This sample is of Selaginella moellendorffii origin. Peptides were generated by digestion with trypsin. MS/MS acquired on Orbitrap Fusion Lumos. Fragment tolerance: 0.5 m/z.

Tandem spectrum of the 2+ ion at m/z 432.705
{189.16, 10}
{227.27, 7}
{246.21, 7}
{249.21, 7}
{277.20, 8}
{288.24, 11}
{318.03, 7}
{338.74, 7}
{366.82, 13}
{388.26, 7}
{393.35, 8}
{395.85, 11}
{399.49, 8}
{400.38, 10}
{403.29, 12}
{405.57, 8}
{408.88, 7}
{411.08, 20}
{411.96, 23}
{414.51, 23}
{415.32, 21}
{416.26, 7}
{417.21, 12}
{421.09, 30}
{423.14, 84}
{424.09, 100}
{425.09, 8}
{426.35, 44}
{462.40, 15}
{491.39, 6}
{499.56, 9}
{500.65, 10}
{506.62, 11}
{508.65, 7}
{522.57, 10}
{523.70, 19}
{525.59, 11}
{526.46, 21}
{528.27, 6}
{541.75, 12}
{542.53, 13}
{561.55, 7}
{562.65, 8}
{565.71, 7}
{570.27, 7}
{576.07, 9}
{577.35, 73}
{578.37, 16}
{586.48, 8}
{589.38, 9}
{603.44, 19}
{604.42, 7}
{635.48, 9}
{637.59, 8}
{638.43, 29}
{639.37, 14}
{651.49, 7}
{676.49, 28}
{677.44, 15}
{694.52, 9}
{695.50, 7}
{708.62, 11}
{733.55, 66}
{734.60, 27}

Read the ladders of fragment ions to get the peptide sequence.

Charge 2+ and m/z 432.705 put the neutral mass of the precursor at 863.395 Da.

Start at 19.018 (water plus a proton) and follow the y series from the C-terminus:
y? 462.40: +443.38 = residues not identified by this step
y? 577.35: +114.95 = D
y? 676.49: +99.14 = V
y? 733.55: +57.06 = G
Final y -> MH+: 130.85 = M

b series, reading in from the N-terminus, initial value a proton (1.007):
b2 189.16: +188.15 = a gap that may be G + M, or S + T (this step gives no order)
b3 288.24: +99.08 = V
b4 403.29: +115.05 = D
b5 589.38: +186.09 = W
Whole peptide (MH+, less water) minus the last b ion: 257.01 = a gap that may be A + W, or E + K/Q, or R + T (this step gives no order)

These singly charged ions give only part of the sequence: MGVDW[257.01].

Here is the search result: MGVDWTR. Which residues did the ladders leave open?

The gap of 257.01 is TR, calculated 257.149.
The whole peptide comes to 863.396 Da, against 863.395 measured.

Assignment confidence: 0.95
Explained peaks: 189.16 (b2); 288.24 (b3); 403.29 (b4); 424.09 (p-H2O(2+)); 462.40 (y3); 577.35 (y4); 578.37 (y4 M+1); 589.38 (b5); 676.49 (y5); 677.44 (y5 M+1); 733.55 (y6); 734.60 (y6 M+1)